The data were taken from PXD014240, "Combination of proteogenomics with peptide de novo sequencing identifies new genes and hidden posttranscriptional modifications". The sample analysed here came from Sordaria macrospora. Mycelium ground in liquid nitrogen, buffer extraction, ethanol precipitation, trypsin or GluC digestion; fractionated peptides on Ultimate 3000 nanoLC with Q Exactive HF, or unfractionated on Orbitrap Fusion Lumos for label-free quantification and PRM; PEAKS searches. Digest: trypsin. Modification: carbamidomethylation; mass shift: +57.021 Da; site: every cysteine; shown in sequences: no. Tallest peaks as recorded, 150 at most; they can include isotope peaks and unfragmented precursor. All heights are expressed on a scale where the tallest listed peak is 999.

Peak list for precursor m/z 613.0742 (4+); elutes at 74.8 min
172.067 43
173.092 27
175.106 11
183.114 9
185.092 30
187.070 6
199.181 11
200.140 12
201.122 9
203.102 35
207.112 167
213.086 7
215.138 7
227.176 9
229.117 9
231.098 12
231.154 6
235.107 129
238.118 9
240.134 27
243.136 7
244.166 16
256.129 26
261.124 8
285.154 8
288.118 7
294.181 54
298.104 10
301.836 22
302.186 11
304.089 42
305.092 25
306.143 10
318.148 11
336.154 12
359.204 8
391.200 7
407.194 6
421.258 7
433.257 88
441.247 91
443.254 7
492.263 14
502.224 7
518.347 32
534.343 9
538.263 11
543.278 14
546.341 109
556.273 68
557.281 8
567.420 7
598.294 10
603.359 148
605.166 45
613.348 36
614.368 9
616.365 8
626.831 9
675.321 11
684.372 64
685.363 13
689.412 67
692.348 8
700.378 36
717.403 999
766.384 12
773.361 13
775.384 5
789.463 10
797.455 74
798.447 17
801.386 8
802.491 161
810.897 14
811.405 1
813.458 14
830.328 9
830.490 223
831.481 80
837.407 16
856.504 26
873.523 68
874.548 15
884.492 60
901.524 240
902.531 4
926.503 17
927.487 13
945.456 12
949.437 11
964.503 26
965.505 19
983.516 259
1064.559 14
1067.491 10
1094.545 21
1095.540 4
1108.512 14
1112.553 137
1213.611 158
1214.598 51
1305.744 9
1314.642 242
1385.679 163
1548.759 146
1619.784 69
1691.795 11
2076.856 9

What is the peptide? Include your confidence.
RLYIGNLAYATTEGELKDFFK, 0.99

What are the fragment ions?
| m/z | ion |
|---|---|
| 173.092 | int. AT |
| 175.106 | int. TT-CO |
| 185.092 | int. TT-H2O |
| 187.070 | int. EG |
| 203.102 | int. TT |
| 207.112 | int. AY-CO |
| 213.086 | int. TE-H2O |
| 231.098 | int. TE |
| 235.107 | int. AY |
| 285.154 | int. IGN |
| 288.118 | int. TEG |
| 294.181 | y2 |
| 302.186 | b5++ |
| 306.143 | int. AYA |
| 336.154 | int. YAT |
| 359.204 | b6++ |
| 391.200 | int. KDF |
| 407.194 | int. AYAT |
| 433.257 | b3 |
| 441.247 | y3 |
| 492.263 | y8++ |
| 518.347 | a4 |
| 538.263 | y4-H2O |
| 546.341 | b4 |
| 556.273 | y4 |
| 557.281 | y4 M+1 |
| 598.294 | y10-H2O++ |
| 603.359 | b5 |
| 684.372 | y5 |
| 689.412 | a6 |
| 700.378 | b6-NH3 |
| 717.403 | b6 |
| 797.455 | y6 |
| 801.386 | y14-H2O++ |
| 802.491 | a7 |
| 813.458 | b7-NH3 |
| 830.490 | b7 |
| 884.492 | b8-NH3 |
| 901.524 | b8 |
| 902.531 | b8 M+1 |
| 926.503 | y7 |
| 983.516 | y8 |
| 1094.545 | y9-H2O |
| 1095.540 | y9-H2O M+1 |
| 1112.553 | y9 |
| 1213.611 | y10 |
| 1314.642 | y11 |
| 1385.679 | y12 |
| 1548.759 | y13 |
| 1619.784 | y14 |

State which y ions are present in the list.
y2, y3, y4, y5, y6, y7, y8, y9, y10, y11, y12, y13 and y14.

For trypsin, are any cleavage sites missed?
The count is 2, after R1 and K17.